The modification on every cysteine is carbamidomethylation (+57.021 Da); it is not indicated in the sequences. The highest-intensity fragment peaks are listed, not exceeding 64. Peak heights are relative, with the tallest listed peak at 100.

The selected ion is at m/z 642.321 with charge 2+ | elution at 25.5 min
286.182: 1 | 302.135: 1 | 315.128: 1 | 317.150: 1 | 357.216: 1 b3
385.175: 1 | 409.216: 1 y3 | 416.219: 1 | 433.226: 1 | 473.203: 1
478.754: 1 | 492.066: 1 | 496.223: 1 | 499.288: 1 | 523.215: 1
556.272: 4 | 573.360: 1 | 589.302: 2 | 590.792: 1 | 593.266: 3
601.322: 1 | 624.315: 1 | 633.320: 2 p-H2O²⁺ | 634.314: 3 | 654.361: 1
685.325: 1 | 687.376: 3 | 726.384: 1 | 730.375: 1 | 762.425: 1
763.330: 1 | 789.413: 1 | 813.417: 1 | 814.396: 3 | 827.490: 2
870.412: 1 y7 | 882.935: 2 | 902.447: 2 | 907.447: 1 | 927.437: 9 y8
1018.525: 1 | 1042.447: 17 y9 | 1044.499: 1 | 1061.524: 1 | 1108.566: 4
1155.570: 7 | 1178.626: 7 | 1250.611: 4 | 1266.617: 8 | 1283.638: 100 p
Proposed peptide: KIDGGEQFFSR (prob. 90%)
Modified residues: none
Chemical formula: C57H86N16O18
Cleavages seen: 4 of 10

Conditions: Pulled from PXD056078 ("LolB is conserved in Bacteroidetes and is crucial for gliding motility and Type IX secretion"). The specimen is from Flavobacterium johnsoniae. Peptides were produced with trypsin as the protease. Tandem mass spectra were obtained on timsTOF Pro.